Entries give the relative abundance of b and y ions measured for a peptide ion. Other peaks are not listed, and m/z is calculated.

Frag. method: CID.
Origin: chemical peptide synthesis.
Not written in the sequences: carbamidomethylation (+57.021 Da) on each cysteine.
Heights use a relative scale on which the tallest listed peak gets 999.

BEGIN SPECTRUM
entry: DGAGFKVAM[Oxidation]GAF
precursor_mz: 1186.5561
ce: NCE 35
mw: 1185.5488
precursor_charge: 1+
|ProductMz|rel. int.|Annotation|
|---|---|---|
|441.180|7|y4|
|448.183|58|b5|
|512.217|10|y5|
|576.278|102|b6|
|611.286|13|y6|
|675.346|382|b7|
|739.381|90|y7|
|746.383|232|b8|
|886.449|92|y8|
|893.419|139|b9|
|943.471|109|y9|
|950.440|81|b10|
|1014.508|57|y10|
|1021.477|489|b11|
|1071.529|999|y11|
END SPECTRUM

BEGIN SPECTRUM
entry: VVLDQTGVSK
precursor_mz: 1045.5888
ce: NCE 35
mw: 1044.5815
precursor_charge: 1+
|ProductMz|rel. int.|Annotation|
|---|---|---|
|312.228|34|b3|
|333.213|27|y3|
|390.235|393|y4|
|427.255|86|b4|
|491.282|619|y5|
|555.314|149|b5|
|619.341|999|y6|
|656.361|182|b6|
|713.383|509|b7|
|734.368|665|y7|
|812.451|550|b8|
|847.452|976|y8|
|899.483|190|b9|
|946.520|83|y9|
END SPECTRUM

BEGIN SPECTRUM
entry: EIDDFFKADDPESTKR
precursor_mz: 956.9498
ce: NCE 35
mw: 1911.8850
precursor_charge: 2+
|ProductMz|rel. int.|Annotation|
|---|---|---|
|303.214|3|y2|
|358.161|2|b3|
|404.262|6|y3|
|473.188|8|b4|
|474.225|5|y8++|
|491.294|63|y4|
|509.744|2|y9++|
|541.245|1|b9++|
|620.256|23|b5|
|620.336|23|y5|
|647.285|9|b11++|
|647.325|9|y11++|
|711.807|4|b12++|
|717.389|999|y6|
|720.859|147|y12++|
|755.323|2|b13++|
|767.325|31|b6|
|778.373|133|y13++|
|832.416|203|y7|
|869.894|2|b15++|
|895.420|16|b7|
|966.457|17|b8|
|1018.480|186|y9|
|1081.484|118|b9|
|1146.575|96|y10|
|1196.511|406|b10|
|1293.563|50|b11|
|1293.643|50|y11|
|1422.606|16|b12|
|1440.712|12|y12|
|1509.638|1|b13|
|1555.739|2|y13|
|1610.686|2|b14|
|1670.766|3|y14|
|1738.781|20|b15|
END SPECTRUM

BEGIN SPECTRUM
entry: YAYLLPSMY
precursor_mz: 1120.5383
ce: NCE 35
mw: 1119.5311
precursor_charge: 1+
|ProductMz|rel. int.|Annotation|
|---|---|---|
|313.122|4|y2|
|398.171|44|b3|
|400.154|6|y3|
|497.206|999|y4|
|511.255|169|b4|
|610.291|219|y5|
|624.339|478|b5|
|721.392|20|b6|
|723.375|55|y6|
|808.424|161|b7|
|886.438|88|y7|
|939.464|689|b8|
|957.475|61|y8|
END SPECTRUM

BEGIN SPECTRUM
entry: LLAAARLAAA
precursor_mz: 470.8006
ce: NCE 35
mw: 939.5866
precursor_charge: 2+
|ProductMz|rel. int.|Annotation|
|---|---|---|
|161.092|172|y2|
|227.175|381|b2|
|232.129|22|y3|
|251.161|1|y5++|
|298.213|120|b3|
|322.198|1|y7++|
|345.213|34|y4|
|355.240|18|b7++|
|357.716|60|y8++|
|369.250|190|b4|
|390.758|271|b8++|
|414.259|24|y9++|
|426.277|867|b9++|
|440.287|55|b5|
|501.314|78|y5|
|572.352|200|y6|
|596.388|60|b6|
|643.389|199|y7|
|709.472|64|b7|
|714.426|999|y8|
|780.509|567|b8|
|827.510|21|y9|
|851.546|35|b9|
END SPECTRUM

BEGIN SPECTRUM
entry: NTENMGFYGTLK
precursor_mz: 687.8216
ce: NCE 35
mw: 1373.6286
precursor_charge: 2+
|ProductMz|rel. int.|Annotation|
|---|---|---|
|216.098|128|b2|
|260.197|30|y2|
|345.140|78|b3|
|361.245|76|y3|
|418.266|229|y4|
|458.733|23|y8++|
|459.183|145|b4|
|580.276|66|y10++|
|581.329|363|y5|
|590.224|425|b5|
|630.800|288|y11++|
|647.245|51|b6|
|728.398|104|y6|
|785.419|999|y7|
|794.314|63|b7|
|916.460|379|y8|
|957.377|81|b8|
|1014.399|67|b9|
|1030.503|785|y9|
|1115.446|36|b10|
|1159.545|555|y10|
|1228.530|58|b11|
|1260.593|3|y11|
END SPECTRUM

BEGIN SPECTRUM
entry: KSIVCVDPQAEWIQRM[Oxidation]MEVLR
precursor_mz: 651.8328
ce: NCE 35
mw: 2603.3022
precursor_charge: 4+
|ProductMz|rel. int.|Annotation|
|---|---|---|
|194.139|2|y3++|
|216.134|11|b2|
|288.203|40|y2|
|324.181|8|y5++|
|329.218|25|b3|
|344.197|23|b6++|
|360.188|21|y8+++|
|387.271|41|y3|
|397.699|48|y6++|
|397.883|48|y9+++|
|401.710|72|b7++|
|428.287|128|b4|
|450.236|37|b8++|
|459.909|88|y10+++|
|475.749|262|y7++|
|514.266|198|b9++|
|516.314|303|y4|
|526.602|176|y12+++|
|539.778|282|y8++|
|549.784|248|b10++|
|569.289|161|y13+++|
|588.317|169|b5|
|596.320|624|y9++|
|601.640|999|y14+++|
|604.314|283|b15+++|
|614.306|326|b11++|
|639.982|360|y15+++|
|673.005|67|y16+++|
|687.386|113|b6|
|689.360|854|y10++|
|697.006|43|b17+++|
|707.345|240|b12++|
|726.348|217|y17+++|
|753.881|600|y11++|
|759.371|53|y18+++|
|763.887|139|b13++|
|773.043|57|b19+++|
|789.400|568|y12++|
|794.390|103|y6|
|802.413|466|b7|
|826.076|40|y20+++|
|827.917|53|b14++|
|853.429|103|y13++|
|899.466|30|b8|
|901.956|343|y14++|
|905.967|51|b15++|
|950.491|24|y7|
|959.469|80|y15++|
|979.485|10|b16++|
|1009.003|14|y16++|
|1027.524|65|b9|
|1078.550|3|y8|
|1098.561|26|b10|
|1109.526|13|b18++|
|1138.553|1|y18++|
|1191.634|1|y9|
|1227.604|22|b11|
|1413.683|3|b12|
END SPECTRUM

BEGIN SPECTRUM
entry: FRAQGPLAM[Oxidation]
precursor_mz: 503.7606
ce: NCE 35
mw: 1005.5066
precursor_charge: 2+
|ProductMz|rel. int.|Annotation|
|---|---|---|
|166.053|357|y1|
|237.090|443|y2|
|252.140|1|b4++|
|304.177|180|b2|
|329.177|3|b6++|
|350.174|41|y3|
|375.214|148|b3|
|385.719|6|b7++|
|421.238|133|b8++|
|430.226|10|y8++|
|447.227|221|y4|
|560.294|204|b5|
|632.307|61|y6|
|657.347|34|b6|
|703.344|181|y7|
|770.431|689|b7|
|841.468|999|b8|
|859.445|9|y8|
END SPECTRUM

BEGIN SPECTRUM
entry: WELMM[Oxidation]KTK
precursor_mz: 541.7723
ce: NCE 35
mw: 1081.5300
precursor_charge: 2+
|ProductMz|rel. int.|Annotation|
|---|---|---|
|248.160|61|y2|
|262.149|7|y4++|
|316.129|393|b2|
|376.255|27|y3|
|384.211|72|y6++|
|418.196|6|b6++|
|429.213|120|b3|
|448.733|33|y7++|
|468.720|19|b7++|
|523.291|207|y4|
|560.254|23|b4|
|654.331|278|y5|
|707.289|24|b5|
|767.415|999|y6|
|835.384|66|b6|
|896.458|126|y7|
|936.432|99|b7|
END SPECTRUM

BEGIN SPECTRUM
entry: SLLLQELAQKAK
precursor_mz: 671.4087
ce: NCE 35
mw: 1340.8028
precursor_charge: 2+
|ProductMz|rel. int.|Annotation|
|---|---|---|
|201.123|138|b2|
|218.150|95|y2|
|314.207|460|b3|
|346.245|120|y3|
|394.237|1|y7++|
|427.292|129|b4|
|458.267|65|y8++|
|474.303|172|y4|
|514.809|512|y9++|
|545.341|452|y5|
|555.350|74|b5|
|562.837|89|b10++|
|571.351|999|y10++|
|598.356|18|b11++|
|627.893|87|y11++|
|658.425|455|y6|
|684.393|85|b6|
|787.467|664|y7|
|797.477|92|b7|
|868.514|110|b8|
|915.526|802|y8|
|996.572|117|b9|
|1028.610|527|y9|
|1124.667|72|b10|
|1141.694|172|y10|
|1195.704|318|b11|
END SPECTRUM

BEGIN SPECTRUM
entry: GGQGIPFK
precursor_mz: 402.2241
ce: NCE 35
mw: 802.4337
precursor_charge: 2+
|ProductMz|rel. int.|Annotation|
|---|---|---|
|115.050|3|b2|
|147.113|30|y1|
|243.109|132|b3|
|281.173|1|y5++|
|294.181|28|y2|
|300.130|59|b4|
|345.203|431|y6++|
|373.713|25|y7++|
|391.234|999|y3|
|413.214|371|b5|
|504.318|71|y4|
|510.267|15|b6|
|561.340|514|y5|
|657.336|63|b7|
|689.398|23|y6|
END SPECTRUM